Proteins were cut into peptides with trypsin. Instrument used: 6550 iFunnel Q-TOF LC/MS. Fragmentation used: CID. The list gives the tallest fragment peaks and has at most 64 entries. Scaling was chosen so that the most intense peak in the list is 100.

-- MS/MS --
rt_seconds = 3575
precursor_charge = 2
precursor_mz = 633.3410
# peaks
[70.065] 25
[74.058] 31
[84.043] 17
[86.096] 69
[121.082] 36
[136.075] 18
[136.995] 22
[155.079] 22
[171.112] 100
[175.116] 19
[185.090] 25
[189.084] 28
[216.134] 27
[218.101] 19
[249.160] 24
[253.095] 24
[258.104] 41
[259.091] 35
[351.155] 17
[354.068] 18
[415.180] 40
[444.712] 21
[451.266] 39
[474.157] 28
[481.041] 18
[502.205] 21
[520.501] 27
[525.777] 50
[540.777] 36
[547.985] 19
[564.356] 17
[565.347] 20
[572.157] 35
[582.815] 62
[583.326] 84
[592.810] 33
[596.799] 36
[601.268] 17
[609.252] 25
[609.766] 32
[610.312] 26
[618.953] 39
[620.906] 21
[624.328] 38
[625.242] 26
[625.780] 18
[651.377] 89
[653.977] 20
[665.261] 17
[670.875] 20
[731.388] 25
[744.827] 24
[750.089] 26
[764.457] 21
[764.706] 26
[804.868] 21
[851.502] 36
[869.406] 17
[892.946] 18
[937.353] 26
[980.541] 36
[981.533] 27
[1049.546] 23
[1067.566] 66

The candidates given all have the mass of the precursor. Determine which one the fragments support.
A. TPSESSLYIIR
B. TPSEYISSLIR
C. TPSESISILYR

The answer is TPSESISILYR, option C. Counting the matched b and y ions gives 9 for A, 6 for B and 11 for C.

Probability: 99%
Marked peaks: 70.065 [immonium P], 84.043 [immonium E-H2O], 86.096 [immonium L/I], 136.075 [immonium Y], 171.112 [a2], 175.116 [y1], 415.180 [b4], 451.266 [y3], 502.205 [b5], 525.777 [y9-NH3^2], 564.356 [y4], 582.815 [y10^2], 624.328 [p-H2O^2], 651.377 [y5], 764.457 [y6], 851.502 [y7], 980.541 [y8], 1049.546 [y9-H2O], 1067.566 [y9]